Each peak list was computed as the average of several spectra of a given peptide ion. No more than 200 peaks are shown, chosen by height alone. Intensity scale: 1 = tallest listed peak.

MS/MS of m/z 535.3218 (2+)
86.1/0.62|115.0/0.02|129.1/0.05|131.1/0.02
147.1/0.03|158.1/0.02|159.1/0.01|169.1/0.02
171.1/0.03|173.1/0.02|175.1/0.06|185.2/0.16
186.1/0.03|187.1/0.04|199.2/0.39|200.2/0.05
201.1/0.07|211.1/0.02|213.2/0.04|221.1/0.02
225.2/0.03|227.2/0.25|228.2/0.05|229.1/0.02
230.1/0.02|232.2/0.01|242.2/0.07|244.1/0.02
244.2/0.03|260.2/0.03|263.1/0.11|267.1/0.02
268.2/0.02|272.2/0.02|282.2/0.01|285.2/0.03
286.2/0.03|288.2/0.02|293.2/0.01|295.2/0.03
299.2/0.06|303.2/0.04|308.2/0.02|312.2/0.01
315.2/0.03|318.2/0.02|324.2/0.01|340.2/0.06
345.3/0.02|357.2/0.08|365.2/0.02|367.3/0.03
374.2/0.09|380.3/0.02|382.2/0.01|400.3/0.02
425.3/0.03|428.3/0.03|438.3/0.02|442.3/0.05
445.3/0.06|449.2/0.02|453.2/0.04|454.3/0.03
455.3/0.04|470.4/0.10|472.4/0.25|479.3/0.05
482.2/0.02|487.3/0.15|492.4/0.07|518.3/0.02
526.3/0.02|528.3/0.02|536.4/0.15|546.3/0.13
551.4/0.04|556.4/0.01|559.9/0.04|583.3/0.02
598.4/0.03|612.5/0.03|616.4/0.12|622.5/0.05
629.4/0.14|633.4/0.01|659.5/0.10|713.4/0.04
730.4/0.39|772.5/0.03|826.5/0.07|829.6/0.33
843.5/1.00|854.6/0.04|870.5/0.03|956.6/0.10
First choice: IILNELAQR
How sure: 99%
PTMs: none | Molecular formula: C47H84N14O14 | Intensity explained: 43% | Protein: UDP-glucuronosyltransferase 2B1 (Ugt2b1, P09875) | Organism: Rattus norvegicus | Residues the ladder does not order: none
Fragment ions: {"175.1": "y1", "199.2": "a2", "227.2": "b2", "244.2": "y4^2", "285.2": "y2-18", "286.2": "y2-17", "303.2": "y2", "340.2": "b3", "357.2": "y3-17", "374.2": "y3", "454.3": "b4", "487.3": "y4", "583.3": "b5", "598.4": "y5-18", "616.4": "y5", "713.4": "y6-17", "730.4": "y6", "826.5": "y7-17", "843.5": "y7", "956.6": "y8"}

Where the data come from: The sample comes from Rattus norvegicus. For these spectra the fragmentation method was CID. Fragments were measured at unit resolution, so match them within 0.5 m/z.